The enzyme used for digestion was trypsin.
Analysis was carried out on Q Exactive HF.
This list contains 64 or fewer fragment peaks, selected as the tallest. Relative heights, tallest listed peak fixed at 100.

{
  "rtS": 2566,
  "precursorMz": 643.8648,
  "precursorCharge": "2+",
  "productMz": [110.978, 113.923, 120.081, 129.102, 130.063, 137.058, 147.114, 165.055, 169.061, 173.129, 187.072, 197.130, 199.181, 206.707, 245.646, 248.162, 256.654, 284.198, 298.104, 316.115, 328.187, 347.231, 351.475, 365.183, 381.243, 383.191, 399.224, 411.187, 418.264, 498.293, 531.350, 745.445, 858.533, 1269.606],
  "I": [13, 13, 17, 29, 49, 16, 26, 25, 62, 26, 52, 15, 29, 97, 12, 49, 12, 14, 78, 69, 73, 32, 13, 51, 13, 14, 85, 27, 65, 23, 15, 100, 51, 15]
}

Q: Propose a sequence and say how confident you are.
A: EGELLDVIAVTK, 0.99

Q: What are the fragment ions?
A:
  129.102 y1-18
  147.114 y1
  169.061 b2-18
  187.072 b2
  248.162 y2
  284.198 internal VIA
  298.104 b3-18
  316.115 b3
  328.187 internal LDV
  347.231 y3
  399.224 internal DVIA
  411.187 b4-18
  418.264 y4
  531.350 y5
  745.445 y7
  858.533 y8

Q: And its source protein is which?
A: Large ribosomal subunit protein uL3 (rpl3, Q8TZZ8), residues 215 to 226.

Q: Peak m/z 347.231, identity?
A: At m/z 347.231: y3, corresponding to the last 3 residues (VTK), charge 1+.

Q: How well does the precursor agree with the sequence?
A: Theoretical m/z = 643.8637, thus error = +1.6 ppm.

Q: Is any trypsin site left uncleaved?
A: No missed sites.